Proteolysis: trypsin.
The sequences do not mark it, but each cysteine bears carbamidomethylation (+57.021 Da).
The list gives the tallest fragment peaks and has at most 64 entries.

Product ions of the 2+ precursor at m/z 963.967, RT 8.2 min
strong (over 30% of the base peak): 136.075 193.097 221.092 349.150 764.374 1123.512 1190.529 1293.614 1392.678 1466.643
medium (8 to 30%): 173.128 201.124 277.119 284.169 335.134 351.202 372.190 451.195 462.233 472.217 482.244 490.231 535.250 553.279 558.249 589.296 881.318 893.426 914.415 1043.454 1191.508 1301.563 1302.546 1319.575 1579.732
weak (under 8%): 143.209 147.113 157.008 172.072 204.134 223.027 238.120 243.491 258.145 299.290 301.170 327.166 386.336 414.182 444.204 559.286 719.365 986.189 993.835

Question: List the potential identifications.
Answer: SLGNYVGITEEPNAMFGK, very strong

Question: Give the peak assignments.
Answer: 764.37 -> y7; 1293.61 -> y12; 1123.51 -> y10; 1392.68 -> y13; 136.08 -> imm Y; 173.13 -> a2; 351.20 -> y3; 372.19 -> b4; 201.12 -> b2; 535.25 -> b5; 553.28 -> y5; 335.13 -> internal GNY; 893.43 -> y8; 482.24 -> y4; 414.18 -> internal PNAM; 258.15 -> b3; 204.13 -> y2; 172.07 -> internal GN; 147.11 -> y1